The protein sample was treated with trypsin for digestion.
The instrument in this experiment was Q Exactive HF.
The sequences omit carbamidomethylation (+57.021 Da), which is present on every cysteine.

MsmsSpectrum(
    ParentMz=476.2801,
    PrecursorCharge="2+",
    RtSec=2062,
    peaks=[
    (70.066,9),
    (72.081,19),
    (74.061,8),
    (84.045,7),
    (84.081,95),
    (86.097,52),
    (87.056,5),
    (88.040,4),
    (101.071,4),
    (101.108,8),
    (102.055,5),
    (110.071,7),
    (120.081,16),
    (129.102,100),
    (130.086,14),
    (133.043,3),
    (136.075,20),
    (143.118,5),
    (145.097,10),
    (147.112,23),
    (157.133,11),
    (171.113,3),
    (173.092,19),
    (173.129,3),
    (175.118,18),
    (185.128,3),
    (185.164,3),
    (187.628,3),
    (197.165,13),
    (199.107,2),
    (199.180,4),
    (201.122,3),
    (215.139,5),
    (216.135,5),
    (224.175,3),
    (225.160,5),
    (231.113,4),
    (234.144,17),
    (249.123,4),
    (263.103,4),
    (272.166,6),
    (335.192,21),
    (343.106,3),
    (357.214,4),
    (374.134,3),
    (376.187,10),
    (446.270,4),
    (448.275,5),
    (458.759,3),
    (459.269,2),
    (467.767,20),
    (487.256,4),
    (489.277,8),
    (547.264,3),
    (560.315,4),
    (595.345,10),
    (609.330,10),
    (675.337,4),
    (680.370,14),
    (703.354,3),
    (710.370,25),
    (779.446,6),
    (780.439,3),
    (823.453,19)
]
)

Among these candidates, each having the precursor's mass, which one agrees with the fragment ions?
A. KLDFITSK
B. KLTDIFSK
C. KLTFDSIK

Answer: A

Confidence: very strong, 99%
Peak annotations: [(129.102, "y1-H2O"), (84.081, "immonium K-NH3"), (86.097, "immonium L/I"), (710.370, "y6"), (147.112, "y1"), (335.192, "y3"), (467.767, "precursor-NH3++"), (823.453, "y7"), (234.144, "y2"), (120.081, "immonium F"), (130.086, "y1-NH3"), (376.187, "internal-LDF"), (595.345, "y5"), (101.108, "a1"), (74.061, "immonium T"), (448.275, "y4"), (216.135, "y2-H2O"), (225.160, "b2-NH3"), (357.214, "b3"), (88.040, "immonium D"), (487.256, "b4-NH3"), (224.175, "b2-H2O")]